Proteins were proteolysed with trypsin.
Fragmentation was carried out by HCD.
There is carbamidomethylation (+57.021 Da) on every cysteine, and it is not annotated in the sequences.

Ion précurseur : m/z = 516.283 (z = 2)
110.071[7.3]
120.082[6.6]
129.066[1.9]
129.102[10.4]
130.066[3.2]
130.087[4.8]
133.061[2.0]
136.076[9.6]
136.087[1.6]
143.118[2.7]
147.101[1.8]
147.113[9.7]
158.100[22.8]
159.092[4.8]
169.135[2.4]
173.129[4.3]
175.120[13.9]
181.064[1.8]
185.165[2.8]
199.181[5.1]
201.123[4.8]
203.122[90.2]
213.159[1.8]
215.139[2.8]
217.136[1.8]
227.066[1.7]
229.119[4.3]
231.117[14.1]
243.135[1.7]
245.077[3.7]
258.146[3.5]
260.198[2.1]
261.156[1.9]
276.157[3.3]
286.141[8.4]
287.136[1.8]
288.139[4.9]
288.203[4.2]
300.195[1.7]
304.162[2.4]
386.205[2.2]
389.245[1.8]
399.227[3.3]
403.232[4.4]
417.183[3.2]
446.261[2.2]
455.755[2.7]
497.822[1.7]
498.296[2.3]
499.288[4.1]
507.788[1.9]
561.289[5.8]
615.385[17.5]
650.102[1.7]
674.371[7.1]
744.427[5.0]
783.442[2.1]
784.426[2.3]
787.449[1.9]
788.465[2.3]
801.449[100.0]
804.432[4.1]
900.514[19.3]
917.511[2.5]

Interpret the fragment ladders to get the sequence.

With m/z 516.283 and charge 2+, the precursor has a neutral mass of 1030.551 Da.

Starting from water plus a proton (19.018), the y series reads from the C-terminus:
y1 175.120: +156.102 = R
y2 304.162: +129.042 = E
y3 403.232: +99.070 = V
y5 615.385: +212.153 = a gap (could be L/I + V, in either order)
y6 744.427: +129.042 = E
y7 801.449: +57.022 = G
y8 900.514: +99.065 = V
From the end of the y ladder to the whole peptide (MH+): 131.04 = M

b ions, from the N-terminus, starting at a proton (1.007):
b2 231.117: +230.110 = a gap (could be E + T, or M + V, in either order)
b3 288.139: +57.022 = G
b4 417.183: +129.044 = E

These steps get as far as MVGE[212.153 Da]VER, leaving the gaps open.

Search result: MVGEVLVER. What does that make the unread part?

212.153: VL, 212.152 by calculation
The whole peptide comes to 1030.548 Da, against 1030.551 measured.

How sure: 99%
Peak annotations: 175.12 y1, 304.16 y2, 403.23 y3, 615.39 y5, 744.43 y6, 801.45 y7, 900.51 y8, 231.12 b2, 288.14 b3, 417.18 b4, 287.14 y2-NH3, 386.21 y3-NH3, 499.29 y4-NH3, 783.44 y7-H2O, 784.43 y7-NH3, 203.12 a2, 185.17 internal VL-CO, 201.12 internal EV-CO, 213.16 internal VL, 229.12 internal EV, 286.14 internal VGE, 399.23 internal GEVL